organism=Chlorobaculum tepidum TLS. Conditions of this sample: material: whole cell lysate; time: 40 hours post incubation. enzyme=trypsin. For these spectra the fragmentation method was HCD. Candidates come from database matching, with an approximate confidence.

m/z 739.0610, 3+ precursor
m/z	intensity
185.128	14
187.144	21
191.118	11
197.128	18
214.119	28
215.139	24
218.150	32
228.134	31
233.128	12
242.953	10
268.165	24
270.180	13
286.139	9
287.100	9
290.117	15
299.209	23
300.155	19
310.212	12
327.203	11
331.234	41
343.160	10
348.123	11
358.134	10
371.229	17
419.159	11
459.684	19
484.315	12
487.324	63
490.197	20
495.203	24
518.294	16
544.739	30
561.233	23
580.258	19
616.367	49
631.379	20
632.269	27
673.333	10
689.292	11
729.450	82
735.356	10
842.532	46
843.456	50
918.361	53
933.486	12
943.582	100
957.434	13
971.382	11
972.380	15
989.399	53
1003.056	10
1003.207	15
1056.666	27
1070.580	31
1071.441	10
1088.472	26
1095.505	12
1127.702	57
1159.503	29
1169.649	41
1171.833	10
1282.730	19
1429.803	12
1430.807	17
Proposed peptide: AAAEM[+15.9949]AAGNDAVAITLLEGVLAK (0.99)
PTMs: oxidation on M5 | Monoisotopic mass: 2214.1566 Da | Matched intensity: 65% | Bonds covered: 17 of 22 | Protein match: Thioredoxin (CT1215, Q8KD40) | Location: 117-139 | Precursor neutral mass: 2214.161 Da | Residues whose order the peaks leave open: N9-D10, G19-V20, A22-K23
Peak annotations:
185.128 internal-AI
187.144 internal-IT-CO
197.128 internal-IT-H2O
214.119 b3
215.139 internal-IT
218.150 y2
270.180 internal-GVL
286.139 internal-DAV
287.100 internal-GND
290.117 internal-M[+15.9949]AA
300.155 internal-LEG
331.234 y3
343.160 b4
348.123 internal-AEM[+15.9949]
358.134 internal-AGND
419.159 internal-AAEM[+15.9949]
487.324 y5
490.197 b5
561.233 b6
616.367 y6
632.269 b7
689.292 b8
729.450 y7
842.532 y8
918.361 b10
943.582 y9
971.382 b11-H2O
972.380 b11-NH3
989.399 b11
1056.666 y10
1071.441 b12-NH3
1088.472 b12
1095.505 b13-CH4SO
1127.702 y11
1159.503 b13
Likely interfering peptide: LGGVVASMAFIVNLPDIGGEKK, 3+, precursor 739.08. Ions: b3 228.134, b4 327.203, y5 518.294, y6 631.379, y8 843.456, b10 933.486, y10 1070.580, y11 1169.649, y12 1282.730, y13 1429.803